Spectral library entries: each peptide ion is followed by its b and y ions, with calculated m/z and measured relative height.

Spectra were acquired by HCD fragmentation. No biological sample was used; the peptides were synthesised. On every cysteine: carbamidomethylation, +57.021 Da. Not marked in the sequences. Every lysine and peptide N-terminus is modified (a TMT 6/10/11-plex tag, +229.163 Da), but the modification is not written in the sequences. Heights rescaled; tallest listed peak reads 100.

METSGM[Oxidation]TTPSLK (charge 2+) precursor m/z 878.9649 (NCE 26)
361.211 16 b_1
376.276 61 y_1
489.360 17 y_2
490.253 41 b_2
576.392 6 y_3
591.301 13 b_3
673.445 100 y_4
678.333 17 b_4
735.354 12 b_5
774.492 34 y_5
875.540 19 y_6
882.390 10 b_6
983.438 14 b_7
1084.485 41 b_8
1166.629 9 y_9
1267.677 16 y_10
1381.654 13 b_11
1396.719 11 y_11

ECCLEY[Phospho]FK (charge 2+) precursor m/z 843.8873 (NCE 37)
359.213 82 b_1
376.276 100 y_1
519.243 38 b_2
523.344 54 y_2
679.274 63 b_3
766.374 39 y_3
792.358 43 b_4
895.416 14 y_4
921.401 79 b_5
1008.500 17 y_5
1164.430 28 b_6
1168.531 5 y_6
1311.499 17 b_7
1328.562 10 y_7

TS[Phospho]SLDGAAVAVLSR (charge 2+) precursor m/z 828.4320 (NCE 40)
175.119 52 y_1
262.151 12 y_2
331.218 33 b_1
375.235 11 y_3
474.303 10 y_4
498.216 4 b_2
545.341 13 y_5
585.248 3 b_3
644.409 7 y_6
786.483 5 y_8
813.359 7 b_5
843.505 100 y_9
941.418 6 b_7
958.532 19 y_10
1012.455 13 b_8
1071.616 10 y_11
1158.648 18 y_12
1182.561 2 b_10

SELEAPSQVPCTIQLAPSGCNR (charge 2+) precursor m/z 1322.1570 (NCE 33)
175.119 5 y_1
289.162 3 y_2
317.202 8 b_1
446.245 30 b_2
506.214 5 y_4
559.329 24 b_3
593.246 3 y_5
688.371 86 b_4
690.299 62 y_6
759.409 100 b_5
761.336 30 y_7
856.461 5 b_6
874.420 11 y_8
942.956 3 y_17(2+)
943.493 8 b_7
1002.479 19 y_9
1071.552 32 b_8
1115.563 5 y_10
1170.620 54 b_9
1216.610 5 y_11
1473.694 43 y_13
1572.762 5 y_14
1884.906 11 y_17
1955.943 3 y_18

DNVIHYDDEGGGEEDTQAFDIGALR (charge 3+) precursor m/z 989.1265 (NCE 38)
175.119 19 y_1
288.203 5 y_2
345.197 10 b_1
359.240 3 y_3
404.729 44 b_5(2+)
416.262 19 y_4
459.240 26 b_2
486.261 7 b_6(2+)
529.346 63 y_5
543.775 21 b_7(2+)
558.308 78 b_3
601.288 31 b_8(2+)
644.373 13 y_6
665.809 8 b_9(2+)
671.393 100 b_4
694.320 6 b_10(2+)
722.831 6 b_11(2+)
751.341 6 b_12(2+)
791.441 12 y_7
808.451 19 b_5
815.863 6 b_13(2+)
862.478 15 y_8
880.384 2 b_14(2+)
937.898 4 b_15(2+)
971.515 3 b_6
990.537 6 y_9
1086.542 2 b_7
1091.584 13 y_10
1201.569 3 b_8
1206.611 6 y_11
1335.654 4 y_12
1521.718 2 y_14
1578.740 2 y_15
1635.761 2 y_16